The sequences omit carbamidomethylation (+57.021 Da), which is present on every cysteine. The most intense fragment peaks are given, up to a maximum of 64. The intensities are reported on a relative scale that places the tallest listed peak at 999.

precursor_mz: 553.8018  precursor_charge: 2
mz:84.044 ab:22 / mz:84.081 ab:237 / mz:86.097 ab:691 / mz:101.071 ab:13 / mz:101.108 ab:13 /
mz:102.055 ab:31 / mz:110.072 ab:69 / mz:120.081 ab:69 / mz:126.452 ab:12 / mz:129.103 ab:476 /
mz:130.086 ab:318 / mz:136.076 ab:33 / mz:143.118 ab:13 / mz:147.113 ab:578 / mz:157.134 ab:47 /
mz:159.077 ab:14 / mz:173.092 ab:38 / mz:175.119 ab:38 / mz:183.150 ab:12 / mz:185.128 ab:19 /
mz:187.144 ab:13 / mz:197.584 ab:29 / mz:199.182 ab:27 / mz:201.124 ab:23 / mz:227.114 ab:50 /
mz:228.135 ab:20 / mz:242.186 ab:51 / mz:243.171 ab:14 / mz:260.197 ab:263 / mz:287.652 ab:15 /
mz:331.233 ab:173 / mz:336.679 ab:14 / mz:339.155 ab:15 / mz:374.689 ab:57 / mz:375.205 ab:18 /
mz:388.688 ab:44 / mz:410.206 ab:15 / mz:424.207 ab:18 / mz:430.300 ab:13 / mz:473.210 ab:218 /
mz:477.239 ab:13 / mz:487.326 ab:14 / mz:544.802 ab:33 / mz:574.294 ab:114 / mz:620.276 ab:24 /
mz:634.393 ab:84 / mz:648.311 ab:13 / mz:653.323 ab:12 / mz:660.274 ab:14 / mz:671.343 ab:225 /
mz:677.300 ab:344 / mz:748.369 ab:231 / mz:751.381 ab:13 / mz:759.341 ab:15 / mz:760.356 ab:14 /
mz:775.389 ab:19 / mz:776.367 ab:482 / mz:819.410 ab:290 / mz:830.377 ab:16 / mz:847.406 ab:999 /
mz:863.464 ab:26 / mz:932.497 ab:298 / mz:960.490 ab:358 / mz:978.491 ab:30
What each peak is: 147.113 y1; 260.197 y2; 331.233 y3; 430.300 y4; 487.326 y5; 634.393 y6; 863.464 y8; 473.210 b4; 620.276 b5; 677.300 b6; 339.155 b6 2+; 776.367 b7; 388.688 b7 2+; 847.406 b8; 424.207 b8 2+; 960.490 b9; 129.103 y1-H2O; 130.086 y1-NH3; 242.186 y2-H2O; 243.171 y2-NH3; 227.114 b2-NH3; 660.274 b6-NH3; 759.341 b7-NH3; 830.377 b8-NH3; 748.369 a7; 819.410 a8; 932.497 a9; 157.134 internal AL-CO; 185.128 internal AL; 228.135 internal GVA; 375.205 internal FGVA; 84.081 immonium K-NH3; 86.097 immonium L/I; 101.108 immonium K; 120.081 immonium F
Interpretation: SRNDFGVALK
How sure: 99%
Modified residues: none
Monoisotopic mass: 1105.5880 Da
Mass error: +0.9 ppm
Matched intensity: 87%
Cleavages seen: 7 of 9
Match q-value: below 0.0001
Species: Sordaria macrospora
Precursor neutral mass: 1105.589 Da
Order not shown by the fragments: S1-R2, N3-D4

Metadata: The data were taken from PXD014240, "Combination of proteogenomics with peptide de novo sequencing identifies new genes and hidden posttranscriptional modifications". Sample: Sordaria macrospora. Experimental condition: strain: R19027 (wild type); genotype: wild type; genome: PRJNA391581; material: mycelium; time: 7 days; medium: BMM liquid medium; method: trypsin digestion, pH 8. Digestion protease: trypsin.